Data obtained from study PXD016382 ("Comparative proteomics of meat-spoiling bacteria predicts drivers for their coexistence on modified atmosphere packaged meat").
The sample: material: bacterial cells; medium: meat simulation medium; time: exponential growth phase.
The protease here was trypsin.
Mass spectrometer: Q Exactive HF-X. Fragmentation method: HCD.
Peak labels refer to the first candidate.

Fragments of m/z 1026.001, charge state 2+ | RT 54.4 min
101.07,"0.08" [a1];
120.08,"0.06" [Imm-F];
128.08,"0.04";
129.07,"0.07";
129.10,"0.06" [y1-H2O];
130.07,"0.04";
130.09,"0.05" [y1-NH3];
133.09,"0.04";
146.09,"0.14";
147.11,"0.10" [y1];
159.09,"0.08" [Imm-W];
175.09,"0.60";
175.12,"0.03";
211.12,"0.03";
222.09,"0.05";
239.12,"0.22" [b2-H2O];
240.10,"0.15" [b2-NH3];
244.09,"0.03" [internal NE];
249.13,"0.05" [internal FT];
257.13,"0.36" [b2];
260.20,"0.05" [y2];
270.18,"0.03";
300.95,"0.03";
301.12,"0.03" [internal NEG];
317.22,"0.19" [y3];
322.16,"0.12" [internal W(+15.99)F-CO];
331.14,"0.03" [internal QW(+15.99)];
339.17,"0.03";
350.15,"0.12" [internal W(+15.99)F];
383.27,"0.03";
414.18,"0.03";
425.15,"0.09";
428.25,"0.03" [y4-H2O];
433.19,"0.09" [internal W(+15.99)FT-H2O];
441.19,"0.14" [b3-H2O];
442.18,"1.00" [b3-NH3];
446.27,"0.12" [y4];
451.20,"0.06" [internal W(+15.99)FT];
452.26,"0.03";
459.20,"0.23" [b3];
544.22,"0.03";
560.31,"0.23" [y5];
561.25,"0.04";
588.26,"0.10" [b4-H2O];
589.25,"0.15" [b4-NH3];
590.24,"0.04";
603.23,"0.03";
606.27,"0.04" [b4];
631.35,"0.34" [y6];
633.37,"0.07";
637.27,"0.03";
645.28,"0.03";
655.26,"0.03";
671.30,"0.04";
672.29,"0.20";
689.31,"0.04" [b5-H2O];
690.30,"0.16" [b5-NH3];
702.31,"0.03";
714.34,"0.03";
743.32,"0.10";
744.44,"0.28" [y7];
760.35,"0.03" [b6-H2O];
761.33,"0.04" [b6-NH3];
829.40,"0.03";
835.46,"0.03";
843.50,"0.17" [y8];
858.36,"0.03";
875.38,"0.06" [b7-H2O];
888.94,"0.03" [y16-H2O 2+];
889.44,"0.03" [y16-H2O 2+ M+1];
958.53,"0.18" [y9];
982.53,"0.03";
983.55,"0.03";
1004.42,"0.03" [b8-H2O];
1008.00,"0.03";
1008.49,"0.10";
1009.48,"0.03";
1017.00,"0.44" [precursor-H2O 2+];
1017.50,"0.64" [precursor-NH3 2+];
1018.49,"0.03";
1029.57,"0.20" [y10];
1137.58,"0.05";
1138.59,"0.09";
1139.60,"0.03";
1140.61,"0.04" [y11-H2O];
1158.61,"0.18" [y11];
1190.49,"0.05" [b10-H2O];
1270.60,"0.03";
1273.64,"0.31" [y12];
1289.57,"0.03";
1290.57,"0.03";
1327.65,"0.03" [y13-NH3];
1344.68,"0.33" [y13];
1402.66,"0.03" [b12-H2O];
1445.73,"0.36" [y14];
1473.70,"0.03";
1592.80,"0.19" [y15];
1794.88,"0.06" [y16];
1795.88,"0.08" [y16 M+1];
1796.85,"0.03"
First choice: QQW(+15.99)FTADEADVLANEGLK [90%]
Mods: oxidation on W3
Molecular formula: C90H135N23O32
Matched intensity: 76%
Backbone bonds with an ion: 16 of 17
Residues whose order the peaks leave open: none